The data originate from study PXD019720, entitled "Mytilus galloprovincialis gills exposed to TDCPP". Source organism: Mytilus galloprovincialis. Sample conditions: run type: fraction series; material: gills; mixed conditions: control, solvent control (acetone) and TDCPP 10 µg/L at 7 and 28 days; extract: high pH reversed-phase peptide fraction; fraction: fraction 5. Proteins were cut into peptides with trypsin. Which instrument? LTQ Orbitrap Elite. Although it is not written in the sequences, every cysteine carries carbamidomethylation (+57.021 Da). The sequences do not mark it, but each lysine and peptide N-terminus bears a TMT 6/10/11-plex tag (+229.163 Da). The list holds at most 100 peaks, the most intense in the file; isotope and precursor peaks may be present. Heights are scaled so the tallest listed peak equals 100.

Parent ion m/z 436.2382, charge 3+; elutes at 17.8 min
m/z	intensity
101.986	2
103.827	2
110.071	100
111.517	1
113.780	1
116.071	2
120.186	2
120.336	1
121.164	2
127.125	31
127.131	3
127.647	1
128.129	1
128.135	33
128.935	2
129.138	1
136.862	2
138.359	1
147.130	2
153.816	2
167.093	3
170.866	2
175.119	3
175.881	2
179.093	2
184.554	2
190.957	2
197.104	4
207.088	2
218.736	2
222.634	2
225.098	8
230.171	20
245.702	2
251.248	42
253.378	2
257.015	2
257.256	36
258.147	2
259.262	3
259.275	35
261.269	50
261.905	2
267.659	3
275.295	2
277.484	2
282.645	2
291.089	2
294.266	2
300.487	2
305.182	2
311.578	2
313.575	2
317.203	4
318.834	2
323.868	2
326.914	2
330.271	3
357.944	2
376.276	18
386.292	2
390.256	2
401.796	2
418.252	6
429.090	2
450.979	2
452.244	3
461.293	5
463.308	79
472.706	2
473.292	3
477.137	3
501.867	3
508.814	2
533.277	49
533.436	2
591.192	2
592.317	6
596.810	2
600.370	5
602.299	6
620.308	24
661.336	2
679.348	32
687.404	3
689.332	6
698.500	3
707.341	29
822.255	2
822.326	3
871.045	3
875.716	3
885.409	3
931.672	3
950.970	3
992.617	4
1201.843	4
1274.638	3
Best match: STDSSHSK
ID confidence: very strong, 99%
Lower-ranked matches: n/a
PTMs: only the fixed ones; Formula: C48[13C]8H93N13[15N]2O20; Calculated monoisotopic mass: 1305.6930 Da; Matched intensity: 60%; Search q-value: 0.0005; Protein match: La-related protein 1 (MGAL_10B072691, A0A8B6HTX5); Position in protein: 614-621; Neutral mass: 1305.693 Da; Residues whose order the peaks leave open: none
Identified fragments:
110.071 → imm H
127.125 → reporter ion
127.131 → reporter ion
128.129 → reporter ion
128.135 → reporter ion
129.138 → reporter ion
197.104 → internal SH-CO
207.088 → internal SH-H2O
225.098 → internal SH
230.171 → intact tag
317.203 → b1
376.276 → y1
390.256 → a2
418.252 → b2
463.308 → y2
533.277 → b3
592.317 → a4
600.370 → y3
602.299 → b4-H2O
620.308 → b4
679.348 → a5
687.404 → y4
689.332 → b5-H2O
707.341 → b5